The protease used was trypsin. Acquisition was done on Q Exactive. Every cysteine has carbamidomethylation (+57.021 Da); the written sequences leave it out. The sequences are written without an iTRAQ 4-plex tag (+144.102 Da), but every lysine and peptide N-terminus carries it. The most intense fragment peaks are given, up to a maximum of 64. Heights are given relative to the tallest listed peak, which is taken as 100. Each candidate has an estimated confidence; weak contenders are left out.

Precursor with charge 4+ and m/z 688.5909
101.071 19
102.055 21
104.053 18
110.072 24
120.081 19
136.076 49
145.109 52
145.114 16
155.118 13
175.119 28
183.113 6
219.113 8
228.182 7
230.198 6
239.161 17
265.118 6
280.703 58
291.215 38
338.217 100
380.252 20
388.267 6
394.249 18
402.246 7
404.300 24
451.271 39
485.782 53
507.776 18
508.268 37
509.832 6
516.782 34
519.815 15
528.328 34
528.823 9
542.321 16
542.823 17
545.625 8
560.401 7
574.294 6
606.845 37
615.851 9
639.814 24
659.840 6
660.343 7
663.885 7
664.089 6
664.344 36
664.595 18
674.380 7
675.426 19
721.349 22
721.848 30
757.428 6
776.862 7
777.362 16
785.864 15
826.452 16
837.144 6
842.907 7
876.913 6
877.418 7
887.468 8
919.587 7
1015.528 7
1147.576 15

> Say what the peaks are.
y4²⁺ 338.217
y3²⁺ 280.703
b6-H3PO4²⁺ 485.782
cleaved tag 145.109
Imm-Y 136.076
b5²⁺ 451.271
y1 291.215
y7-NH3²⁺ 508.268
b8-H3PO4²⁺ 606.845
y7²⁺ 516.782
y10²⁺ 13C 721.848
y9²⁺ 639.814
y2 404.300
y10²⁺ 721.349
Imm-E 102.055
y4 675.426
Imm-Q 101.071
Imm-M 104.053
b4²⁺ 394.249
y7-H2O²⁺ 507.776
b7-H3PO4²⁺ 13C 542.823
b7-H3PO4²⁺ 542.321
y11²⁺ 785.864
y8 1147.576
y6-NH3 887.468
y13-H3PO4²⁺ 13C 877.418
y3 560.401
y7-NH3 1015.528
y11-H2O²⁺ 776.862
EK internal 402.246
a1 230.198
y13-H3PO4²⁺ 876.913
y8²⁺ 574.294
p-H3PO4⁴⁺ 664.089

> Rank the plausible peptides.
LEKQNS(+79.97)LEYMDQNDDRLK
How sure: secure, 99%

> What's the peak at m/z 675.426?
The identity of the m/z 675.426 peak is y4: the last 4 residues (DRLK), charge 1+.